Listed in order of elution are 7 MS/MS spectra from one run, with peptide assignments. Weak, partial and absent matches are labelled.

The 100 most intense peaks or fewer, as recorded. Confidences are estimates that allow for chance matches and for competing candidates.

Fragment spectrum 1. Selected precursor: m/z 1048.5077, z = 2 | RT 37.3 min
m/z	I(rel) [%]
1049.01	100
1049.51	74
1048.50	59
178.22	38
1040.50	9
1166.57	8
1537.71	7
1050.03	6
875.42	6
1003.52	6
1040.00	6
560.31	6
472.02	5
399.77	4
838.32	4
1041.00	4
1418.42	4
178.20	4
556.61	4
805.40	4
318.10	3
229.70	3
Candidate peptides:
#1 MVQEAEK[GG]YKAEDEKQR (0.90)
Modified residues: a diglycine remnant of ubiquitin on K7 | Calculated monoisotopic mass: 2095.0004 Da | Matched intensity: 76% | From protein: Heat shock cognate 71 kDa protein (HSPA8, P11142) | Measured neutral mass: 2095.001 Da
Peak identities: y4 (560.31), y7 (875.42), y8 (1003.52), y9 (1166.57), precursor-NH3 2+ (1040.00), precursor 2+ (1048.50), precursor-NH3 2+ iso1 (1040.50), precursor-NH3 2+ iso2 (1041.00), precursor 2+ iso1 (1049.01), precursor 2+ iso2 (1049.51)

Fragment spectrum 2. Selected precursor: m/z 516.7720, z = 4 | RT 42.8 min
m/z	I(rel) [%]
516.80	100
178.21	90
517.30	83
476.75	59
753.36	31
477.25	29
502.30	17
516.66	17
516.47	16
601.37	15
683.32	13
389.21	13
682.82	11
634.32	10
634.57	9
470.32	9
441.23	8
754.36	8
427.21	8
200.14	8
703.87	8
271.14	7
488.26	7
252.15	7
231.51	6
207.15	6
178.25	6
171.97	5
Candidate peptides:
#1 RK[GG]VC[Carbamidomethyl]GDSDKGFVVINQK (0.55)
#2 RKVC[Carbamidomethyl]GDSDK[GG]GFVVINQK (0.35)
The site of the modification is ambiguous.
From protein: T-complex protein 1 subunit zeta (CCT6A, P40227) | Measured neutral mass: 2063.059 Da
Peak identities for the leading candidate: y3 (389.21), y4 (502.30), y5 (601.37), y13 2+ (703.87), b11 2+ (682.82), a3 (470.32), b11 2+ iso1 (683.32)

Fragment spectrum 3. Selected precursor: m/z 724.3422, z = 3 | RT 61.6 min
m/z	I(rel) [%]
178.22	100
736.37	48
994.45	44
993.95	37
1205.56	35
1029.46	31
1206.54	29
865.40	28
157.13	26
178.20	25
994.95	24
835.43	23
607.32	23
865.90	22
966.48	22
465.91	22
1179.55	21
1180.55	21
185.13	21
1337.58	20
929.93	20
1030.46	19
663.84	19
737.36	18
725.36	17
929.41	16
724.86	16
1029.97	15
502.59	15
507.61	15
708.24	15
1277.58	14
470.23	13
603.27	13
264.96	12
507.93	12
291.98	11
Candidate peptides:
#1 LAEQAERYDEMVESMK[GG]K (0.90)
#2 LAEQAERYDEMVESMKK[GG] (0.10)
The site of the modification is ambiguous.
Modified residues: a diglycine remnant of ubiquitin on K16 | Calculated monoisotopic mass: 2170.0035 Da | Matched intensity: 51% | From protein: 14-3-3 protein epsilon (YWHAE, P62258) | Measured neutral mass: 2170.005 Da
Peak identities for the leading candidate: y4 (607.32), y5 (736.37), y6 (835.43), y7 (966.48), y13 2+ (865.40), y14 2+ (929.41), y15 2+ (993.95), y16 2+ (1029.46), b2 (185.13), b10 (1205.56), b10 2+ (603.27), a2 (157.13), y5 iso1 (737.36), y13 2+ iso1 (865.90), y15 2+ iso1 (994.45), y15 2+ iso2 (994.95), y16 2+ iso1 (1029.97)

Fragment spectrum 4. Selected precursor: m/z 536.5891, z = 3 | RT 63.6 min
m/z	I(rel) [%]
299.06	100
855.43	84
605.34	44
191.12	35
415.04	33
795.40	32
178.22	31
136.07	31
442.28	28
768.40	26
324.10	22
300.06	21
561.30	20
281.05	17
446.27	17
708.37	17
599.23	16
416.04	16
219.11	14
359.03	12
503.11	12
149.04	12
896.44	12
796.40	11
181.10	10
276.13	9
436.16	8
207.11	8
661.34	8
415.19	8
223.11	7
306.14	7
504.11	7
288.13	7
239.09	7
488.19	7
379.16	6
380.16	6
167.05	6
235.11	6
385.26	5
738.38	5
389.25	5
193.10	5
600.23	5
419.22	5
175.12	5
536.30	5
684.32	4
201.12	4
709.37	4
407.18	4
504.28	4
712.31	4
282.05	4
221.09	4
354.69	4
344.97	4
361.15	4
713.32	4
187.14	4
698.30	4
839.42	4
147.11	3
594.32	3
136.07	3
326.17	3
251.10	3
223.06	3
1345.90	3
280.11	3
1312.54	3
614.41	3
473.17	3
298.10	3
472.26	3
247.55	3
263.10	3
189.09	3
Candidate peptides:
#1 YC[Carbamidomethyl]FQITSFDGK[GG]K (0.80)
#2 YC[Carbamidomethyl]FQITSFDGKK[GG] (0.15)
The site of the modification is ambiguous.
From protein: DCC-interacting protein 13-alpha (APPL1, Q9UKG1) | Measured neutral mass: 1606.745 Da
Peak identities for the leading candidate: y1 (147.11), y2 (389.25), y3 (446.27), y4 (561.30), y5 (708.37), y5 2+ (354.69), y6 (795.40), y7 (896.44), b2 (324.10), b4 (599.23), b5 (712.31), a5 (684.32), DGK[GG] internal (415.19), C[Carbamidomethyl]FQ internal (436.16), imm Y (136.07), b4 iso1 (600.23), y5 iso1 (709.37), y6 iso1 (796.40)
Probably co-isolated: AFSYYGPLR, charge 2, m/z 537.27; its peaks: y1 (175.12), b2 (219.11), b3 (306.14), y3 (385.26), y4 (442.28), y5 (605.34), y6 (768.40), y7 (855.43)

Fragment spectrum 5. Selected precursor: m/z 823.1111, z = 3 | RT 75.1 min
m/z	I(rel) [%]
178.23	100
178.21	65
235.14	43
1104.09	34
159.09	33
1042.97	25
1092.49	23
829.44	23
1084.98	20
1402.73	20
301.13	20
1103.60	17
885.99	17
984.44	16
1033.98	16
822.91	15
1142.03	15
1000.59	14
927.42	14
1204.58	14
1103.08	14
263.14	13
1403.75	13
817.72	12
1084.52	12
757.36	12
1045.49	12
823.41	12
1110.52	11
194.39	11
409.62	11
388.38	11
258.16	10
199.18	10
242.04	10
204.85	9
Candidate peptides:
#1 YVASYLLAALGGNSSPSAKDIK[GG]K (0.30)
#2 YVASYLLAALGGNSSPSAK[GG]DIKK (0.20)
#3 YVASYLLAALGGNSSPSAKDIKK[GG] (0.05)
The site of the modification is ambiguous.
Measured neutral mass: 2466.311 Da
Peak identities for the leading candidate: y8 (1000.59), y13 (1402.73), y16 2+ (829.44), y17 2+ (885.99), y21 2+ (1103.08), b2 (263.14), a2 (235.14), y13 iso1 (1403.75)

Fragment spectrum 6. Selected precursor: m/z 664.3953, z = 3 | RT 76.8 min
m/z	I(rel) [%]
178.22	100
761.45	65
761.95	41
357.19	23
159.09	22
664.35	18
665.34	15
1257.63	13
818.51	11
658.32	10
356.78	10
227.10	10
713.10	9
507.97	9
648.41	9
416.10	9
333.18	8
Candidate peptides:
#1 GLWIPEGEK[GG]VKIPVAIK (0.35)
#2 GLWIPEGEKVK[GG]IPVAIK (0.20)
#3 GLWIPEGEKVKIPVAIK[GG] (0.05)
The site of the modification is ambiguous.
Measured neutral mass: 1990.164 Da
Peak identities for the leading candidate: y11 2+ (648.41), y13 2+ (761.45), b3 (357.19), imm W (159.09), y13 2+ iso1 (761.95)

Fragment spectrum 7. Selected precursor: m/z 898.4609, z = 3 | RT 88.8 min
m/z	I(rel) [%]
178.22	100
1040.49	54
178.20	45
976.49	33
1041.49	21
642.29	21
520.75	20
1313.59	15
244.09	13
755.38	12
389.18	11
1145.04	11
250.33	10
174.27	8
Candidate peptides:
#1 EGGLLTLAGAK[GG]AALDGTPGMIGYGM[Oxidation]AK (0.60)
Measured neutral mass: 2692.361 Da
Peak identities: y6 (642.29), y7 (755.38), y10 (1040.49), y10 2+ (520.75), y13 (1313.59), b3 (244.09), y10-CH4SO (976.49), y10 iso1 (1041.49)

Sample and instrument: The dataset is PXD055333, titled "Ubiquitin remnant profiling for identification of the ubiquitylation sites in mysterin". Origin (species): Homo sapiens. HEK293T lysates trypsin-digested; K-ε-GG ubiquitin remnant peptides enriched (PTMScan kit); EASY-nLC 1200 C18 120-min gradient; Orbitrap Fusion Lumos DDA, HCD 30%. Recorded for this sample: strain: HEK293T; material: cells; genotype: mysterin ATPase mutant (K2426A/K2775A) overexpression; extract: K-ε-GG ubiquitin remnant peptide enrichment. Proteins were digested with trypsin. The peptide ions were fragmented by HCD; the mass spectrometer was Orbitrap Fusion Lumos.